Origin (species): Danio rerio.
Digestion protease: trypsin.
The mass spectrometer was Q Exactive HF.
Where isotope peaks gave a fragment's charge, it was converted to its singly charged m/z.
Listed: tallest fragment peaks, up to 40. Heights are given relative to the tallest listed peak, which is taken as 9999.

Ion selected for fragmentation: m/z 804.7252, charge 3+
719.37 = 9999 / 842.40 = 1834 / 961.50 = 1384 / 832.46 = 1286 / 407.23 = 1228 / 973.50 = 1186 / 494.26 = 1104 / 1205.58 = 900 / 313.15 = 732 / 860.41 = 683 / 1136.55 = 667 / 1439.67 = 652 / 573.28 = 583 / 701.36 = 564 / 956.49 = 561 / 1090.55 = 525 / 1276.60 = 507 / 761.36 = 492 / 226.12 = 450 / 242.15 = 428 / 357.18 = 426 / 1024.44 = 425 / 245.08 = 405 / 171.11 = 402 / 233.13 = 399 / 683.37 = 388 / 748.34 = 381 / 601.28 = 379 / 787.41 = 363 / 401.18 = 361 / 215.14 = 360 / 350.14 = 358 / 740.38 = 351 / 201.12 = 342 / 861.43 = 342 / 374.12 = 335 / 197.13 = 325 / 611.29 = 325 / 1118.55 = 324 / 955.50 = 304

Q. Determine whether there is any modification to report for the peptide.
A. No, there is none to report.

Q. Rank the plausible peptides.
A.
1. EGPYSINVLYADEEIPQSPYK | 0.99

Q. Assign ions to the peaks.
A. 719.37: y6; 842.40: b8-H2O; 961.50: y8; 832.46: y7; 407.23: y3; 973.50: b9; 494.26: y4; 1205.58: y10; 313.15: int. PQS; 860.41: b8; 1136.55: b10; 1439.67: y12; 701.36: y6-H2O; 956.49: b9-NH3; 1090.55: y9; 1276.60: y11; 761.36: b7; 226.12: int. PQ; 245.08: int. DE; 350.14: int. YAD; 201.12: int. SI; 374.12: int. DEE; 1118.55: b10-H2O; 955.50: b9-H2O

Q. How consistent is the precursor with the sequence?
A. +0.2 ppm, based on a calculated m/z of 804.7250.